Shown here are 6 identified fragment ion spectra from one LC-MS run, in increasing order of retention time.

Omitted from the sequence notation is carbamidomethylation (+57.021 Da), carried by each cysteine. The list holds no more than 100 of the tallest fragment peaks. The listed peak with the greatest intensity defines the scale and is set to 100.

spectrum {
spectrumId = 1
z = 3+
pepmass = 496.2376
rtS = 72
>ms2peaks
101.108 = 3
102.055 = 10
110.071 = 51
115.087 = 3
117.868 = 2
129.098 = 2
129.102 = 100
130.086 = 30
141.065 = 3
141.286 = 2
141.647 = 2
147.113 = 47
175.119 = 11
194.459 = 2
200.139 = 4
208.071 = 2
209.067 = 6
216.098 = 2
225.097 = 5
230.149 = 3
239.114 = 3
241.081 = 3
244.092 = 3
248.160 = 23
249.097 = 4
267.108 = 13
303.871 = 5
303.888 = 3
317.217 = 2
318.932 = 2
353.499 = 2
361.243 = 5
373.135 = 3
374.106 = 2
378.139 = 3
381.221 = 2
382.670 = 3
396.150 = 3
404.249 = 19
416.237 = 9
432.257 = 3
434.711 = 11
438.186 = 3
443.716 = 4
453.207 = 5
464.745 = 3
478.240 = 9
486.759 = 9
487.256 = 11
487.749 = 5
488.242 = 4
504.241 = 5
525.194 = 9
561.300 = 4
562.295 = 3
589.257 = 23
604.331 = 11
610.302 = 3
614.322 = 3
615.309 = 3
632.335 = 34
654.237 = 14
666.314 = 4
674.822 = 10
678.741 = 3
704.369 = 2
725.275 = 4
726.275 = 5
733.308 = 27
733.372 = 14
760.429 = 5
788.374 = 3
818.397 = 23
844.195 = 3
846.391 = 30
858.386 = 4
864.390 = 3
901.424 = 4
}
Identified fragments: 101.108 = Imm-K; 102.055 = Imm-E; 110.071 = Imm-H; 129.102 = y1-H2O; 130.086 = y1-NH3; 147.113 = y1; 239.114 = a2; 249.097 = b2-H2O; 267.108 = b2; 378.139 = b3-H2O; 396.150 = b3; 416.237 = y7++; 432.257 = y3; 525.194 = b4; 561.300 = y4; 614.322 = y5-H2O; 615.309 = y5-NH3; 632.335 = y5; 654.237 = b5; 725.275 = b6; 726.275 = b6 isotope; 760.429 = y6
Hits:
#1 HEEEEAKAEREK picked at isotope +2, 0.99

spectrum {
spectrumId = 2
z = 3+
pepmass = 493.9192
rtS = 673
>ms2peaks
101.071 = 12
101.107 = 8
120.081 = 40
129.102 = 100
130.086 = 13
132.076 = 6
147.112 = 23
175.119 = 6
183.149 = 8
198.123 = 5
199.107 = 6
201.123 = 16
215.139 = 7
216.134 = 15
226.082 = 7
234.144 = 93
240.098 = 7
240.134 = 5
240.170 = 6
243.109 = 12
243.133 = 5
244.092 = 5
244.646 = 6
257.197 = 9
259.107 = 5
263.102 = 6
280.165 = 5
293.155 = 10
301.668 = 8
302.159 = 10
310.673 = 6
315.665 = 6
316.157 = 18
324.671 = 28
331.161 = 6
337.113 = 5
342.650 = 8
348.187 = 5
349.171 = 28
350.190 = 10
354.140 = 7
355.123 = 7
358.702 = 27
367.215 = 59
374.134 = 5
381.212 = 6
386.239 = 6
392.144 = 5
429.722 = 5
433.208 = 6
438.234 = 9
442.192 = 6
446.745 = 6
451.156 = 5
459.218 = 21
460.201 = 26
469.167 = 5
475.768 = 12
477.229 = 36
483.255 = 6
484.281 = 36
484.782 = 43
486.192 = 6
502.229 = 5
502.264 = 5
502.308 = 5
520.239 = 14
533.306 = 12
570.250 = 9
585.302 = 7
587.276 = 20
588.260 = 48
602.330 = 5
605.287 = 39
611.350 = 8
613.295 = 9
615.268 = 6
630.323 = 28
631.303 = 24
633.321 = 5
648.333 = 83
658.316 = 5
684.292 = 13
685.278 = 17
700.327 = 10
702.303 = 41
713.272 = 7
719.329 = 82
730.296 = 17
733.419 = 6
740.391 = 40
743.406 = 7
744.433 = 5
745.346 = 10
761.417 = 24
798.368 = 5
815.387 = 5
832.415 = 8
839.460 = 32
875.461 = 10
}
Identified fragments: 101.071 = Imm-Q; 101.107 = a1; 120.081 = Imm-F; 129.102 = b2++; 130.086 = y1-NH3; 147.112 = y1; 216.134 = y2-H2O; 234.144 = y2; 240.170 = b2-NH3; 243.109 = int NQ; 244.092 = int QN(+0.98); 257.197 = b2; 263.102 = int FD; 315.665 = b5-H2O++; 316.157 = b5-NH3++; 324.671 = b5++; 331.161 = y3-H2O; 349.171 = y3; 374.134 = int EFD-H2O; 381.212 = b6++; 386.239 = b3; 392.144 = int EFD; 429.722 = b7-NH3++; 438.234 = b7++; 459.218 = y4-H2O; 460.201 = y4-NH3; 477.229 = y4; 486.192 = int NQQN(+0.98); 502.264 = b8++; 520.239 = int KEFD; 533.306 = b4; 587.276 = y5-H2O; 588.260 = y5-NH3; 605.287 = y5; 630.323 = b5-H2O; 631.303 = b5-NH3; 648.333 = b5; 658.316 = b11-H2O++; 702.303 = y6-NH3; 719.329 = y6; 733.419 = a6; 743.406 = b6-H2O; 761.417 = b6; 815.387 = y7-NH3; 832.415 = y7; 875.461 = b7
Hits:
#1 KKEFDINQQN(+0.98)SK, 0.95
#2 KKEFDINQQ(+0.98)NSK, 0.05
Positional isomers that this scan does not fully resolve.

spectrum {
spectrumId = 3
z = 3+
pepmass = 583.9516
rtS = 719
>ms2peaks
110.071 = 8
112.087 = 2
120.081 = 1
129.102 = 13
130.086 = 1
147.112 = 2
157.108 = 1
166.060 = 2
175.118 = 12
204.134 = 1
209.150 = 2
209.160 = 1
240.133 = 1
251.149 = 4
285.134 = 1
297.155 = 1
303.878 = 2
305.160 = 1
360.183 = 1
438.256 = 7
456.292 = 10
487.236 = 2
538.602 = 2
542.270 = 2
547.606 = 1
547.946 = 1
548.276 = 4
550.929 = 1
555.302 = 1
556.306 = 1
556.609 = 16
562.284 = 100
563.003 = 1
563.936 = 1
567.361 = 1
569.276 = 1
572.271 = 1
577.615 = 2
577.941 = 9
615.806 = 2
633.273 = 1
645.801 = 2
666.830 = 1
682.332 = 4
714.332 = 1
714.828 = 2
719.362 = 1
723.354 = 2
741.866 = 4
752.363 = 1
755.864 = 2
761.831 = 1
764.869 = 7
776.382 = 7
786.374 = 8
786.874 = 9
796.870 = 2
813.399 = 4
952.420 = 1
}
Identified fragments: 110.071 = Imm-H; 112.087 = Imm-R-NH3; 120.081 = Imm-F; 157.108 = y1-H2O; 175.118 = y1; 305.160 = y2-NH3; 360.183 = y5++; 487.236 = b8++; 562.284 = precursor-CH4SO+++; 569.276 = b5-CH4SO; 577.615 = precursor-H2O+++; 577.941 = precursor-NH3+++; 615.806 = y10++; 633.273 = b5; 645.801 = b11++; 714.332 = b12++; 714.828 = b12++ isotope; 719.362 = y5; 723.354 = y12++; 764.869 = y13-CH4SO++; 776.382 = y6; 796.870 = y13++
Hits:
#1 RM(+15.99)NTNPSRGPYHFR picked at isotope +1, 0.98

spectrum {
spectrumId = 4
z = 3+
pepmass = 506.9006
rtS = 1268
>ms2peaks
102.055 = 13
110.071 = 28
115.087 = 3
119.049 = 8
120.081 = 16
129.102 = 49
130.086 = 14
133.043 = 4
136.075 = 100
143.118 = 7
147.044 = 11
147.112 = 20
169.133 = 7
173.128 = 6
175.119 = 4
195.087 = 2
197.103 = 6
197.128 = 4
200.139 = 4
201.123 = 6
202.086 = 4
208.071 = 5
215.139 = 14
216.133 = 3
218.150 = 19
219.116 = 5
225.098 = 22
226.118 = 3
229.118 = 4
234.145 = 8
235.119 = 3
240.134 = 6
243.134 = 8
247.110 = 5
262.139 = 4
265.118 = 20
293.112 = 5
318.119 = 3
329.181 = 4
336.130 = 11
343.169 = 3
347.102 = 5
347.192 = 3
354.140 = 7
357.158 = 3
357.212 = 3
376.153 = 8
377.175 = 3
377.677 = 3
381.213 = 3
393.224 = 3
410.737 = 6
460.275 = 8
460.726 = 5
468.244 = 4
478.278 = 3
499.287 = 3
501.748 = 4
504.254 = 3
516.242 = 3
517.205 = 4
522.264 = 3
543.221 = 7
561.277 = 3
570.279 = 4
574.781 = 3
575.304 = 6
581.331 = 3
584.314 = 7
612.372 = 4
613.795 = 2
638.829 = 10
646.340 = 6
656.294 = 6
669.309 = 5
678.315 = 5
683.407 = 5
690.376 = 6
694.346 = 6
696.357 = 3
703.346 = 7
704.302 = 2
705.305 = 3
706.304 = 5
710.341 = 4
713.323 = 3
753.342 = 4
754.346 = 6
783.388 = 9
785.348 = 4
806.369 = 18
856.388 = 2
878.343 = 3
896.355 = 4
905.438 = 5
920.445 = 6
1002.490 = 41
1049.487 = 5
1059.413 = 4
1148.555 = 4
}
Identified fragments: 102.055 = Imm-E; 110.071 = Imm-H; 129.102 = y1-H2O; 130.086 = y1-NH3; 133.043 = Imm-C(cam); 136.075 = Imm-Y; 147.112 = y1; 169.133 = int PV-CO; 197.103 = int SH-CO; 197.128 = int PV; 200.139 = y2-H2O; 201.123 = y2-NH3; 215.139 = int LQ(+0.98)-CO; 218.150 = y2; 225.098 = int SH; 229.118 = int DL; 235.119 = int HP; 243.134 = int LQ(+0.98); 265.118 = a2; 293.112 = b2; 329.181 = y3-H2O; 336.130 = int ESH-H2O; 347.102 = int CAD; 347.192 = y3; 354.140 = int ESH; 357.158 = int PVC; 460.275 = y4; 501.748 = y9++; 517.205 = b4; 543.221 = int PVCAD; 561.277 = y10-H2O++; 570.279 = y10++; 575.304 = y5; 613.795 = y11++; 646.340 = y6; 669.309 = y12-H2O++; 678.315 = y12++; 713.323 = b6; 806.369 = y7; 905.438 = y8; 1002.490 = y9; 1059.413 = b9
Hits:
#1 YESHPVCADLQ(+0.98)AK, 0.99

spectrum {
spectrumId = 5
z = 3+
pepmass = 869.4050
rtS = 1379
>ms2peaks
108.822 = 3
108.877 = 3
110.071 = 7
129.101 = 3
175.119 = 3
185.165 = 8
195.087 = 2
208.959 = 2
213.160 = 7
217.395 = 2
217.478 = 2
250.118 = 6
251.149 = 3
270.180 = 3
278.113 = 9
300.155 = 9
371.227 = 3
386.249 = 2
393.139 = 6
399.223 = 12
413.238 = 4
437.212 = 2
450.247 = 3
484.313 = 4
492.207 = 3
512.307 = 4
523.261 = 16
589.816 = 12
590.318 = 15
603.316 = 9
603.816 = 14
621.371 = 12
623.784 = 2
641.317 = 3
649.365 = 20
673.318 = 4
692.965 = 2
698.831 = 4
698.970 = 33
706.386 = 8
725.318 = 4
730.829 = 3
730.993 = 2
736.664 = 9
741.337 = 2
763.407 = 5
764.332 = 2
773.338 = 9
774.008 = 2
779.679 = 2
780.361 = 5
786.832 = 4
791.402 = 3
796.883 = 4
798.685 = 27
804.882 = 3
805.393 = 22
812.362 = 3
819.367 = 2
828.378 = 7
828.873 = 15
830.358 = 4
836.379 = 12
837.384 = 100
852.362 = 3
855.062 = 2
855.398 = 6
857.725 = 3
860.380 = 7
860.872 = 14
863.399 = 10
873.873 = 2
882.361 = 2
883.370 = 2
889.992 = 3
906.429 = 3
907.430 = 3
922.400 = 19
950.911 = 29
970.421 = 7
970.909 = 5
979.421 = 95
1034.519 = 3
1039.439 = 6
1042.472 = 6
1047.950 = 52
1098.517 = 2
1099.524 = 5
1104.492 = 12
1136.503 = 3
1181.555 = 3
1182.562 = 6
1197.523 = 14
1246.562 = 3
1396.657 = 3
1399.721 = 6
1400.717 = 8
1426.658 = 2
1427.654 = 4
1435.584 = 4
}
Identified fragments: 110.071 = Imm-H; 175.119 = y1; 185.165 = a2; 195.087 = int HG; 213.160 = b2; 251.149 = int LH; 270.180 = b3; 300.155 = int LGQ(+0.98); 371.227 = a4; 399.223 = b4; 413.238 = int LGQ(+0.98)L; 437.212 = int GQ(+0.98)LH; 484.313 = a5; 512.307 = b5; 523.261 = y4; 621.371 = a6; 649.365 = b6; 706.386 = b7; 725.318 = y6; 763.407 = b8; 779.679 = y22+++; 798.685 = y23+++; 830.358 = y15++; 836.379 = y24+++; 863.399 = b18++; 873.873 = y16++; 922.400 = y17++; 950.911 = y18++; 970.421 = y19-H2O++; 970.909 = y19-NH3++; 979.421 = y19++; 1034.519 = b11; 1039.439 = y20-NH3++; 1042.472 = b21++; 1047.950 = y20++; 1104.492 = y21++; 1136.503 = y10-NH3; 1197.523 = y23++
Hits:
#1 VLGQ(+0.98)LHGGPSSCSATGTNRSDQYGR, 0.99

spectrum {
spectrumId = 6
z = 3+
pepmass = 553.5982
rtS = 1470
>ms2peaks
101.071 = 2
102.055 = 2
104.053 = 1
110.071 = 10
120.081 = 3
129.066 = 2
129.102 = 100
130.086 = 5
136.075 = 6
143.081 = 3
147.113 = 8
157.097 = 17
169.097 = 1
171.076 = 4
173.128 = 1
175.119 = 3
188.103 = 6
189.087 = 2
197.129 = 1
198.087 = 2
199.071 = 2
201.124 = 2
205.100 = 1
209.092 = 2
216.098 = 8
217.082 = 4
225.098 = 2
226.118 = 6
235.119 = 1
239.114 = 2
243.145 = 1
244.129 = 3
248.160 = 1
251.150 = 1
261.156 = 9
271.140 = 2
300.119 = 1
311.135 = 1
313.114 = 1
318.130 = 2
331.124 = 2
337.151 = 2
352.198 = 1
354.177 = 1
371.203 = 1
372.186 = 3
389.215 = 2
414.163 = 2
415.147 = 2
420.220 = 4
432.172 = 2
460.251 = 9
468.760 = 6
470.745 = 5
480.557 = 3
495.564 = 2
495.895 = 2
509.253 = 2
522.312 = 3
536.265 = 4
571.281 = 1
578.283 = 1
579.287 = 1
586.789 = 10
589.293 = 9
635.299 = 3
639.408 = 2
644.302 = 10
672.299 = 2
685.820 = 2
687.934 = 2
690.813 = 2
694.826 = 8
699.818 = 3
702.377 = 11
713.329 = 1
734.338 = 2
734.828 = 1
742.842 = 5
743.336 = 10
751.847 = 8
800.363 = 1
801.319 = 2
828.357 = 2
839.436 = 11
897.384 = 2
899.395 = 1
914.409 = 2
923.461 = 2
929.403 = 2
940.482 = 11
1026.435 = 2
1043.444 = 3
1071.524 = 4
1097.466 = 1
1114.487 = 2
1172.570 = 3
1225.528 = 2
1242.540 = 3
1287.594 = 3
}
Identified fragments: 101.071 = Imm-Q; 102.055 = Imm-E; 104.053 = Imm-M; 110.071 = Imm-H; 129.102 = a2; 130.086 = y1-NH3; 147.113 = y1; 157.097 = b2; 188.103 = int NT-CO; 189.087 = int TD-CO; 198.087 = int NT-H2O; 199.071 = int TD-H2O; 216.098 = int NT; 217.082 = int TD; 239.114 = int TH; 243.145 = a3; 244.129 = y2-NH3; 251.150 = int HL; 261.156 = y2; 271.140 = b3; 300.119 = int TDT-H2O; 313.114 = int NTD-H2O; 318.130 = int TDT; 331.124 = int NTD; 352.198 = int THL; 354.177 = b4-H2O; 371.203 = y3-H2O; 372.186 = b4; 389.215 = y3; 420.220 = y7++; 432.172 = int NTDT; 460.251 = y4; 470.745 = y8++; 536.265 = y9++; 571.281 = y5-H2O; 586.789 = y10++; 589.293 = y5; 635.299 = y11-H2O++; 644.302 = y11++; 685.820 = y12-H2O++; 690.813 = b13-H2O++; 694.826 = y12++; 699.818 = b13++; 702.377 = y6; 742.842 = y13-H2O++; 743.336 = y13-NH3++; 751.847 = y13++; 839.436 = y7; 923.461 = y8-NH3; 940.482 = y8; 1071.524 = y9; 1172.570 = y10; 1287.594 = y11
Hits:
#1 GVNTDTMTHLEAQNK, 0.99

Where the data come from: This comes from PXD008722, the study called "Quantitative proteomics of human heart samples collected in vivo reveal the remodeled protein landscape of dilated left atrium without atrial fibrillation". The sample material stems from Homo sapiens. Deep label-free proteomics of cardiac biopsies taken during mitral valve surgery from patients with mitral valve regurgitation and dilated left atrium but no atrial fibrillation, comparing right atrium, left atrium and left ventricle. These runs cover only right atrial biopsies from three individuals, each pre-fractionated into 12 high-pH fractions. Experimental condition: material: right atrium biopsy; clinical group: mitral valve regurgitation; fraction: 2. Proteins were digested with trypsin. For these measurements the instrument was Q Exactive and fragmentation was done by HCD.